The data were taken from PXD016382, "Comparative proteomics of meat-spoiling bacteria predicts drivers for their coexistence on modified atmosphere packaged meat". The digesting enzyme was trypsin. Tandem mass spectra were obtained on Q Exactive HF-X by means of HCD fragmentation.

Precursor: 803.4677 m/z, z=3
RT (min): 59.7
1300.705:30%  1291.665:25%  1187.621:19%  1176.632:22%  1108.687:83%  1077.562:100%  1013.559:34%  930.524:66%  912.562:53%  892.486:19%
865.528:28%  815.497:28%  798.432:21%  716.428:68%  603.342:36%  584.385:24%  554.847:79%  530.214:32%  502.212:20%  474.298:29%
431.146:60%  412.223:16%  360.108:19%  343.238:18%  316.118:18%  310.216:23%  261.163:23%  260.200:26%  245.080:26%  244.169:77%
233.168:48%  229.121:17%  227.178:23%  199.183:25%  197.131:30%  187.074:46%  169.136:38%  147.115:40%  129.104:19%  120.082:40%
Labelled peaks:
y1 +K 147.12
y2 +P 244.17
y3 +V 343.24
y5 +LQ 584.39
y8 +SQI 912.56
y10 +PV 1108.69
y10 2+ 554.85
b2 +FL 261.16
b11 1187.62
b12 +L 1300.71
y1-H2O 129.10
a2 233.17
int(LPV) 310.22
int(PVSQ) 412.22
imm F 120.08
Peptide call: FLNQGDDKIVGLPVSQILQVPK, very likely, 90%
Formula: C110H182N28O32
Precursor mass error: +14.0 ppm
Share of listed intensity explained: 41%
Taxon: Leuconostoc gelidum
Neutral mass: 2407.381 Da
Likely also present: ADEDVM(ox)DVLEDVIK (2+, m/z 803.89): b2 187.07, y2 260.20, b3 316.12, b4 431.15, y4 474.30, b5 530.21, y5 603.34, y6 716.43, y7 815.50, y8 930.52, y9 1077.56, y10 1176.63, y11 1291.67